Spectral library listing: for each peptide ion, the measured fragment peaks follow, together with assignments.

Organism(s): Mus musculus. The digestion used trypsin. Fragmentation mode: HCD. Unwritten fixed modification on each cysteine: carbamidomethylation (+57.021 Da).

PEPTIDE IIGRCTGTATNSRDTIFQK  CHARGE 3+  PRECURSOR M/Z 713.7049
(101.071, 29) imm(Q)
(102.056, 4)
(120.081, 100) imm(F)
(129.066, 4)
(129.102, 79) y1-H2O+
(130.086, 49) y1-NH3+
(134.954, 3)
(134.960, 4)
(147.113, 65) y1+
(165.102, 12)
(199.181, 40) a2+
(213.123, 4)
(222.124, 4)
(227.175, 3) b2+
(239.151, 18)
(240.134, 22)
(257.161, 24) y2-H2O+
(258.145, 54) y2-NH3+
(275.171, 5) y2+
(276.134, 12) internal FQ
(387.201, 20)
(422.239, 15) y3+
(440.297, 5) b4+
(495.330, 4)
(636.371, 3) y5+
(707.700, 3) parent-H2O+++
(708.029, 13) parent-NH3+++
(752.372, 50) b14++
(758.400, 5) b7+
(780.882, 22)
(788.898, 27)
(793.890, 9) b15-H2O++
(802.894, 51) b15++
(815.412, 4)
(823.427, 22)
(836.920, 3)
(837.422, 10)
(845.438, 50)
(850.428, 4) b16-H2O++
(850.919, 5) b16-NH3++
(858.943, 4)
(859.439, 49) b8+
(896.957, 4)
(901.962, 3)
(910.466, 3)
(910.963, 11)
(918.972, 66)
(920.465, 3)
(924.461, 3) b17-NH3++
(930.476, 5) b9+
(932.970, 50) b17++
(939.944, 3)
(941.479, 13)
(948.950, 4)
(956.959, 3) y17++
(961.478, 3)
(974.985, 4)
(983.001, 26)
(994.527, 4) y8+
(996.999, 29) b18++
(1006.006, 11)
(1151.850, 3)
(1400.999, 3)
(2031.683, 3)
Probability correct: 0.99

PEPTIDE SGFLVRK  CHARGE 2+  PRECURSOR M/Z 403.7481
(110.072, 2)
(117.066, 5) a2+
(120.081, 100) imm(F)
(129.102, 12) y1-H2O+
(130.086, 5) y1-NH3+
(134.989, 5)
(136.076, 3)
(145.061, 4) b2+
(147.113, 9) y1+
(173.128, 3)
(175.119, 4)
(177.103, 9)
(192.388, 3)
(196.851, 3)
(233.165, 4) internal FL-CO
(239.150, 3)
(261.159, 3) internal FL
(274.187, 15)
(286.187, 4) y2-NH3+
(292.129, 3) b3+
(295.097, 2)
(299.060, 2)
(303.213, 9) y2+
(315.684, 3)
(331.720, 5) y5++
(360.141, 3)
(360.232, 3) y6++
(366.649, 2)
(387.271, 14)
(514.285, 2)
(515.366, 24) y4+
(534.339, 5)
(537.265, 2)
(550.860, 2)
(555.183, 2)
(591.362, 3)
(627.839, 2)
(662.437, 2) y5+
(719.450, 2) y6+
(787.428, 3)
(836.625, 3)
Probability correct: 0.98

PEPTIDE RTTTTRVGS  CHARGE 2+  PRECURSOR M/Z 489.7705
(106.050, 11) y1+
(110.072, 9)
(112.087, 16) imm(R-NH3)
(115.087, 15)
(129.103, 30) internal VG-CO
(130.087, 14)
(140.082, 15)
(145.061, 20) y2-H2O+
(147.113, 8)
(157.098, 11) internal VG
(157.109, 16)
(163.072, 23) y2+
(171.113, 8)
(175.119, 5)
(197.104, 5)
(199.108, 7)
(199.181, 4)
(211.156, 5)
(213.135, 14)
(241.130, 25) b2-NH3+
(244.130, 6) y3-H2O+
(258.157, 4) b2+
(332.680, 7)
(337.191, 5)
(342.178, 5) b3-NH3+
(350.691, 12) b6-NH3++
(359.204, 38) b3+
(386.227, 4)
(399.223, 5)
(415.729, 5)
(418.242, 4) y4+
(424.242, 11)
(428.736, 6) b8-NH3++
(437.250, 13) b8++
(437.741, 33)
(443.225, 5) b4-NH3+
(446.254, 100)
(458.770, 7)
(459.245, 11)
(460.251, 22) b4+
(467.757, 52)
(472.252, 21)
(472.738, 5)
(480.765, 57) parent-H2O++
(481.257, 85) parent-NH3++
(515.281, 7)
(519.290, 5) y5+
(561.299, 10) b5+
(578.328, 7)
(620.337, 11) y6+
(656.347, 6)
(672.380, 8)
(675.379, 7)
(677.356, 5)
(683.346, 7)
(700.374, 37) b6-NH3+
(721.385, 27) y7+
(771.449, 15)
(778.405, 6)
(799.444, 8) b7-NH3+
(804.422, 7) y8-H2O+
(822.432, 37) y8+
(856.461, 5) b8-NH3+
(919.486, 16)
Probability correct: 0.99